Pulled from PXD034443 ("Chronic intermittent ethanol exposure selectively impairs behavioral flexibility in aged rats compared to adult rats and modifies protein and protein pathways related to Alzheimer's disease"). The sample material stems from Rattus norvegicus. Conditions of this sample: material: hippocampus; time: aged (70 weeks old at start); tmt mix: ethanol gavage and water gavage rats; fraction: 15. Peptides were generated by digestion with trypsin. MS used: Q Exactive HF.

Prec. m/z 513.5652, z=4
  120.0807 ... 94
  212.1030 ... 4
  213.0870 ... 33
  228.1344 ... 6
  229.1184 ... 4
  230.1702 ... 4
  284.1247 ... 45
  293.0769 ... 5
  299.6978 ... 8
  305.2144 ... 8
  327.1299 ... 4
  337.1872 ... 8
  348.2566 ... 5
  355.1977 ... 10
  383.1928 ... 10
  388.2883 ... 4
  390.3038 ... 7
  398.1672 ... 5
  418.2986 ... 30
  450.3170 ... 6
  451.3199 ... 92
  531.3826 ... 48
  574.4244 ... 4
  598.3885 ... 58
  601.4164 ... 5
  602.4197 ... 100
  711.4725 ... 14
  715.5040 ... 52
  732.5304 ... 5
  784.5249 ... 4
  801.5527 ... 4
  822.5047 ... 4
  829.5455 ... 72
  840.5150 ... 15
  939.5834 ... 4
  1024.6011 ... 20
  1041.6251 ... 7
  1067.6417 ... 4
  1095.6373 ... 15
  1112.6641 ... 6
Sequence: (tmtpro)-LLALNPDAVELFK(tmtpro)
Match confidence: almost certain
PTMs: a TMTpro tag on the N-terminus and a TMTpro tag on K13
Intensity explained: 93%
Cleavages seen: 11 of 12
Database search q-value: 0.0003
From protein: Ubiquitin-associated domain-containing protein 1 (Ubac1, Q5XIR9)
Species: Rattus norvegicus
Precursor neutral mass: 2050.232 Da
Matched peaks: {"F immonium": 120.08, "internal NP": 212.10, "internal PD": 213.09, "internal LN": 228.13, "internal VE": 229.12, "internal PDA": 284.12, "y2++": 299.70, "whole tag": 305.21, "internal NPD": 327.13, "internal PDAV": 383.19, "a1": 390.30, "internal NPDA": 398.17, "b1": 418.30, "y1": 451.32, "b2": 531.38, "a3": 574.42, "y2": 598.39, "b3": 602.42, "y3": 711.47, "b4": 715.50, "a5": 801.55, "y4-H2O": 822.50, "b5": 829.55, "y4": 840.52, "y5": 939.58, "b7-NH3": 1024.60, "b7": 1041.63, "b8-NH3": 1095.64, "b8": 1112.66}